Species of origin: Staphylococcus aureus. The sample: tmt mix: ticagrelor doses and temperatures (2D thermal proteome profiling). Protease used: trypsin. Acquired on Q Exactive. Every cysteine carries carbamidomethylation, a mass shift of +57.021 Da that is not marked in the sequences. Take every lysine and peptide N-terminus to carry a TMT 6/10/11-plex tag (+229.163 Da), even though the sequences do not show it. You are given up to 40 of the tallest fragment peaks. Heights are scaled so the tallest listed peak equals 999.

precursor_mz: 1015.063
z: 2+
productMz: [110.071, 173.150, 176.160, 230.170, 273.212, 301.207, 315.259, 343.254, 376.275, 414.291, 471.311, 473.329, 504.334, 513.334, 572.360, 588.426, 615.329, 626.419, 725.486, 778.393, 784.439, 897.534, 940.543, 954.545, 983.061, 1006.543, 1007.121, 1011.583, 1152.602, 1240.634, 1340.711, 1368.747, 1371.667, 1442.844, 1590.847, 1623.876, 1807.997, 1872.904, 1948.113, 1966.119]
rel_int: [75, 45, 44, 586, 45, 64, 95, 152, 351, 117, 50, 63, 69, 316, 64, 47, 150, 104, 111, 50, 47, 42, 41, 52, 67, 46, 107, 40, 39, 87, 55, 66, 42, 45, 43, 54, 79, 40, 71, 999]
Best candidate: LAGTM(ox)EGLNGDVIHK
Assignment confidence: 0.99
Competing matches: none
Modified residues: oxidation on M5
Chemical formula: C82[13C]8H151N21[15N]2O27S
Cleavages seen: 10 of 14
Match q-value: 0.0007
Protein: S-ribosylhomocysteine lyase (luxS, P65329)
Observed mass: 2028.111 Da
Peak annotations: H immonium 110.071; tag ion 230.170; a1 315.259; b1 343.254; y1 376.275; b2 414.291; b3 471.311; y2 513.334; b4 572.360; y3 626.419; y4 725.486; b6-CH4SO 784.439; y6 897.534; b8-CH4SO 954.545; p-CH4SO++ 983.061; p-NH3++ 1006.543; y7 1011.583; b11-CH4SO 1240.634